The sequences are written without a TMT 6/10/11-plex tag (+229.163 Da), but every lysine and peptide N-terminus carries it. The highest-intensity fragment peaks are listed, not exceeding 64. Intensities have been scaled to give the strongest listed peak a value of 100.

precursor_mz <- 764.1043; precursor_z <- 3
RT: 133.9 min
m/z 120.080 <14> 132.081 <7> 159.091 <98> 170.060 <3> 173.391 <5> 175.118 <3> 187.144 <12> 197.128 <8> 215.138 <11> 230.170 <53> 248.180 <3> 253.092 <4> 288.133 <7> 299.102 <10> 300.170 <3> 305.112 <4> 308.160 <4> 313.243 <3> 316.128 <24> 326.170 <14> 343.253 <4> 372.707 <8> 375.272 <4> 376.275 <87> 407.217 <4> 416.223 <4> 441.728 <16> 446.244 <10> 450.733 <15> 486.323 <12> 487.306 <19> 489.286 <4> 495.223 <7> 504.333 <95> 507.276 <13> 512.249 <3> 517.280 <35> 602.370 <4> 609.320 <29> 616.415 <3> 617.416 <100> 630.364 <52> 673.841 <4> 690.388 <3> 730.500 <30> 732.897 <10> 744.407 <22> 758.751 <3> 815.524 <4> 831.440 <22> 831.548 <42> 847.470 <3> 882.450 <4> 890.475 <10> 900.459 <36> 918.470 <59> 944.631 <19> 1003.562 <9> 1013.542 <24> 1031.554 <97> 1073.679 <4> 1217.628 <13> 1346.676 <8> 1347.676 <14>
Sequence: SEAINSSLWEITLLQK (confidence 0.99)
Modifications: only the fixed ones
Theoretical neutral mass: 2289.2986 Da
Matched intensity: 82%
Bonds covered: 14 of 15
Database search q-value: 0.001
Protein: LD21615p (Dmel\CG2875, Q9W4R1)
Location: 410-425
Observed mass: 2289.291 Da
Order not shown by the fragments: S1-E2
Ion assignments: 159.091 = immonium W; 187.144 = internal IT-CO; 197.128 = internal IT-H2O; 215.138 = internal IT; 230.170 = cleaved tag; 288.133 = internal WE-CO; 300.170 = internal LW; 316.128 = internal WE; 376.275 = y(1); 446.244 = b(2); 486.323 = y(2)-H2O; 487.306 = y(2)-NH3; 489.286 = a(3); 504.333 = y(2); 517.280 = b(3); 602.370 = a(4); 617.416 = y(3); 630.364 = b(4); 730.500 = y(4); 744.407 = b(5); 831.440 = b(6); 831.548 = y(5); 890.475 = a(7); 900.459 = b(7)-H2O; 918.470 = b(7); 944.631 = y(6); 1003.562 = a(8); 1013.542 = b(8)-H2O; 1031.554 = b(8); 1073.679 = y(7); 1217.628 = b(9); 1346.676 = b(10)

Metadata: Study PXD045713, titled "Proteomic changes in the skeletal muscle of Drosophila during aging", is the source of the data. Organism(s): Drosophila melanogaster. Conditions of this sample: run type: fraction series; strain: w1118; material: thorax (skeletal muscle), male; mixed conditions: age 1 week and 8 weeks; fraction: 3. Proteolytic enzyme: trypsin. For these measurements the instrument was Orbitrap Fusion and fragmentation was done by HCD.